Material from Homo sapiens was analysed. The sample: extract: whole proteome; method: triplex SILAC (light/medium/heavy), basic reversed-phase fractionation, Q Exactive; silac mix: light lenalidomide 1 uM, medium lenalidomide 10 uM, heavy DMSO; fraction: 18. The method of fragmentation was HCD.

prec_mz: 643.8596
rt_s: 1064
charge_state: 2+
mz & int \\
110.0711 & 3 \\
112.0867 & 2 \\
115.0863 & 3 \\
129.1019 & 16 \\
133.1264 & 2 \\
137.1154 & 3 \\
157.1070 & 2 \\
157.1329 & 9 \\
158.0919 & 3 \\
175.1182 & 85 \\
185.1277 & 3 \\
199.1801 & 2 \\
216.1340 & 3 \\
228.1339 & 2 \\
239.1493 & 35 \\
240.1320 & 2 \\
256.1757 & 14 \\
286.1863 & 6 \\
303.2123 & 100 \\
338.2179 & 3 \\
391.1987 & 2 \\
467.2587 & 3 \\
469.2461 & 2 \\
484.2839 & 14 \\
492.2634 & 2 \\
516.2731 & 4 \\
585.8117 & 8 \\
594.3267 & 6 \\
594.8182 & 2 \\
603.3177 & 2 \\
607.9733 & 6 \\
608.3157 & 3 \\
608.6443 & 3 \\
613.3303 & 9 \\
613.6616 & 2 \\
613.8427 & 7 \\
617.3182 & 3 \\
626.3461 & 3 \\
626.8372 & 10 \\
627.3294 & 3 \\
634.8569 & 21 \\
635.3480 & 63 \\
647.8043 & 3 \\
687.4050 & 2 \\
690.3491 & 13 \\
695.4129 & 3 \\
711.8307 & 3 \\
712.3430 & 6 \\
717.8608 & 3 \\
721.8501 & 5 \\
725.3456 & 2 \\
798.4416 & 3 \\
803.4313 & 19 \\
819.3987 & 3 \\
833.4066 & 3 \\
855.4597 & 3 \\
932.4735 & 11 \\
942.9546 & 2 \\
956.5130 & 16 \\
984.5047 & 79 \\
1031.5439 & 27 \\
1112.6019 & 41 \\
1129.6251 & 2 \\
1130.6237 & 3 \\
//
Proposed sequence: (carb)-LVVESAKGRER
Posterior probability: 60%
Observed mass: 1285.705 Da
Peak assignments: 175.1182 -> y1 | 635.3480 -> precursor-NH3^2 | 1112.6019 -> b10 | 1031.5439 -> y9 | 634.8569 -> precursor-H2O^2 | 129.1019 -> a1 | 484.2839 -> b4 | 932.4735 -> y8 | 516.2731 -> y9^2 | 158.0919 -> y1-NH3 | 1130.6237 -> y10 | 157.1070 -> y1-H2O | 112.0867 -> immonium R-NH3